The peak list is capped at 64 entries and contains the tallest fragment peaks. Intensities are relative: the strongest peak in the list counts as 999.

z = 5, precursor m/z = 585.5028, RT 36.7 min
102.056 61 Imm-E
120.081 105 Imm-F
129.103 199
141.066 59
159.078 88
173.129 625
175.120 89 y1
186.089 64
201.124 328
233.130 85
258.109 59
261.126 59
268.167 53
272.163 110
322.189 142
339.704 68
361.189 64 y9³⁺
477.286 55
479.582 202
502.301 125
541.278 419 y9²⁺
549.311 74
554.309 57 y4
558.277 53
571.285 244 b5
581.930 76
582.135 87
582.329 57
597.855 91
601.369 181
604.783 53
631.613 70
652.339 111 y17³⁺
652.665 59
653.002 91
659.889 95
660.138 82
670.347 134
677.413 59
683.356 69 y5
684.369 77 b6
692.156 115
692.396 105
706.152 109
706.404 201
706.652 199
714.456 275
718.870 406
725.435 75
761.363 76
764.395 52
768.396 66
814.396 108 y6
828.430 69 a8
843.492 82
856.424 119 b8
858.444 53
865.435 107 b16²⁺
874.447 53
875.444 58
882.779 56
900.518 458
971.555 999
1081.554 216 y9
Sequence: GREVEIDGIGDGRDIFIPGIMEHIER (confidence 0.90)
Modified residues: none; Precursor mass error: +4.0 ppm; Share of listed intensity explained: 21%; Cleavages seen: 10 of 25; Protein match: Carbamoyl phosphate synthase large chain (carB, A0A1M6J1Q2); Neutral mass: 2922.478 Da; Order not shown by the fragments: G1-E5, D7-G8, G10-F16, P18-I20, H23-E25

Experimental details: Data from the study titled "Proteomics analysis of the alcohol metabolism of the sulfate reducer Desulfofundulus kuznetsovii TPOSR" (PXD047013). The biological material was derived from Desulfofundulus sp. TPOSR. Sample conditions: strain: TPOSR (DSM 110707); genome: GCF_011393055.1; material: cells; treatment: lactate (20 mM) as electron donor; time: mid-exponential phase. Enzyme used for proteolysis: trypsin. Mass spectrometer: Orbitrap Exploris 480. Fragmentation method: HCD.